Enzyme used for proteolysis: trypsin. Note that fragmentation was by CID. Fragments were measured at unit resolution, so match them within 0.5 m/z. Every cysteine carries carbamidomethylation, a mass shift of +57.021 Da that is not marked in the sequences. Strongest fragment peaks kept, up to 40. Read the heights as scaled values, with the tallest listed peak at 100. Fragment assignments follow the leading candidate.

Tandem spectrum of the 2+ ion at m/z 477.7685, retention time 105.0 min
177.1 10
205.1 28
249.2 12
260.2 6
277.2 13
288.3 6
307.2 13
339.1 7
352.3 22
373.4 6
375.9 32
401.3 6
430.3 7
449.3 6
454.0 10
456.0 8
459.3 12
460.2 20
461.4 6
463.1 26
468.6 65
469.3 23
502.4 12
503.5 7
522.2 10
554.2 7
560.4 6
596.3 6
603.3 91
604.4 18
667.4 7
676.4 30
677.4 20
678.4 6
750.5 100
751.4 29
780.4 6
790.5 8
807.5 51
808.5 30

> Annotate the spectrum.
y2 +LK 260.2 | y3 +I 373.4 | y4 +E 502.4 | y5 +T 603.3 | y6 +F 750.5 | y6++ 375.9 | y7 +G 807.5 | b2 +FG 205.1 | b3 +F 352.3 | a2 177.1 | a6 667.4 | a7 780.4 | b7-H2O or y7-NH3 790.5 | precursor-H2O++ 468.6 | y5 M+1 604.4 | y6 M+1 751.4

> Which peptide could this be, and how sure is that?
FGFTEILK (99%)